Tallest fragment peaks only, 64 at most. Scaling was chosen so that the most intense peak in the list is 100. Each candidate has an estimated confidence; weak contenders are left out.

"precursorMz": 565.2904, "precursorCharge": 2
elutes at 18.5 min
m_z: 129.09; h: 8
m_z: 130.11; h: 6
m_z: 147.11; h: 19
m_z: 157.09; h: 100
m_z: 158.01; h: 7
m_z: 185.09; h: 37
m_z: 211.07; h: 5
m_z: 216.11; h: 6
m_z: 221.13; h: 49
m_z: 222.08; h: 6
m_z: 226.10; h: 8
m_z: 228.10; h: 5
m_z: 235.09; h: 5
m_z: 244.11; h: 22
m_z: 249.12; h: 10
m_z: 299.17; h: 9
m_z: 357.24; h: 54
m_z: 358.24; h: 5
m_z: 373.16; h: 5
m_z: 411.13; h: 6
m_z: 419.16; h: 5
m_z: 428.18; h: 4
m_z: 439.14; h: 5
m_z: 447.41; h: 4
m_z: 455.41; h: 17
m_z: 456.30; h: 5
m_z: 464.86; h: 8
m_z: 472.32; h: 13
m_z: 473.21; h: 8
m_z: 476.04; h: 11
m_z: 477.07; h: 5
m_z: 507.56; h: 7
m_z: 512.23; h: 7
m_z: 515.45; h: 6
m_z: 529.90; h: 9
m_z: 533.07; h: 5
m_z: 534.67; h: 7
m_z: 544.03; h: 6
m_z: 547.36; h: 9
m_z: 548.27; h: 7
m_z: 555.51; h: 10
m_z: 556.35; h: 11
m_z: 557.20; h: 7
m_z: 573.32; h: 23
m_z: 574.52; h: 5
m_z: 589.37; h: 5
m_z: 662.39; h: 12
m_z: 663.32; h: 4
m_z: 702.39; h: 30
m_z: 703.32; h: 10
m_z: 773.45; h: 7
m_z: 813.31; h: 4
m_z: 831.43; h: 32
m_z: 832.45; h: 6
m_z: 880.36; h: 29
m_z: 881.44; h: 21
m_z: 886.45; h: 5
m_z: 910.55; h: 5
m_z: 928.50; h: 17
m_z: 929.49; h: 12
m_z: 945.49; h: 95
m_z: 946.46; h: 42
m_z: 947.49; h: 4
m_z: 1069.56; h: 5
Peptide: ALNEETDPIK, highly likely, 95%
Precursor error: -0.0 ppm; Bonds covered: 8 of 9; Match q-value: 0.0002; From protein: Uncharacterized protein (Ccel_2405, B8I5J9); Neutral mass: 1128.566 Da; Residues whose order the peaks leave open: P8-I9
What each peak is:
m_z: 129.09; h: 8; id: y1-H2O
m_z: 130.11; h: 6; id: ?
m_z: 147.11; h: 19; id: y1
m_z: 157.09; h: 100; id: a2
m_z: 158.01; h: 7; id: ?
m_z: 185.09; h: 37; id: b2
m_z: 211.07; h: 5; id: ?
m_z: 216.11; h: 6; id: ?
m_z: 221.13; h: 49; id: ?
m_z: 222.08; h: 6; id: ?
m_z: 226.10; h: 8; id: ?
m_z: 228.10; h: 5; id: ?
m_z: 235.09; h: 5; id: ?
m_z: 244.11; h: 22; id: ?
m_z: 249.12; h: 10; id: ?
m_z: 299.17; h: 9; id: b3
m_z: 357.24; h: 54; id: y3
m_z: 358.24; h: 5; id: y3 M+1
m_z: 373.16; h: 5; id: ?
m_z: 411.13; h: 6; id: b4-NH3
m_z: 419.16; h: 5; id: ?
m_z: 428.18; h: 4; id: b4
m_z: 439.14; h: 5; id: ?
m_z: 447.41; h: 4; id: ?
m_z: 455.41; h: 17; id: ?
m_z: 456.30; h: 5; id: ?
m_z: 464.86; h: 8; id: ?
m_z: 472.32; h: 13; id: y4
m_z: 473.21; h: 8; id: ?
m_z: 476.04; h: 11; id: ?
m_z: 477.07; h: 5; id: ?
m_z: 507.56; h: 7; id: ?
m_z: 512.23; h: 7; id: ?
m_z: 515.45; h: 6; id: ?
m_z: 529.90; h: 9; id: y9 2+
m_z: 533.07; h: 5; id: ?
m_z: 534.67; h: 7; id: ?
m_z: 544.03; h: 6; id: ?
m_z: 547.36; h: 9; id: ?
m_z: 548.27; h: 7; id: ?
m_z: 555.51; h: 10; id: ?
m_z: 556.35; h: 11; id: parent-H2O 2+
m_z: 557.20; h: 7; id: ?
m_z: 573.32; h: 23; id: y5
m_z: 574.52; h: 5; id: ?
m_z: 589.37; h: 5; id: ?
m_z: 662.39; h: 12; id: ?
m_z: 663.32; h: 4; id: ?
m_z: 702.39; h: 30; id: y6
m_z: 703.32; h: 10; id: y6 M+1
m_z: 773.45; h: 7; id: b7
m_z: 813.31; h: 4; id: y7-H2O
m_z: 831.43; h: 32; id: y7
m_z: 832.45; h: 6; id: y7 M+1
m_z: 880.36; h: 29; id: ?
m_z: 881.44; h: 21; id: ?
m_z: 886.45; h: 5; id: ?
m_z: 910.55; h: 5; id: ?
m_z: 928.50; h: 17; id: y8-NH3
m_z: 929.49; h: 12; id: y8-NH3 M+1
m_z: 945.49; h: 95; id: y8
m_z: 946.46; h: 42; id: y8 M+1
m_z: 947.49; h: 4; id: ?
m_z: 1069.56; h: 5; id: ?

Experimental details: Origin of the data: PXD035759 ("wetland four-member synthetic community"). Conditions of this sample: organism: Ruminiclostridium cellulolyticum + Desulfovibrio vulgaris + Methanospirillum hungatei + Methanosaeta concilii; strain: H10 + Hildenborough + JF-1 + GP6; material: cells (quad-culture cell pellet); medium: modified VM medium with 10 g/L cellulose. Digestion protease: trypsin. Precursors were fragmented using HCD; instrument: LTQ Orbitrap Elite. Fragments were measured at unit resolution, so match them within 0.5 m/z.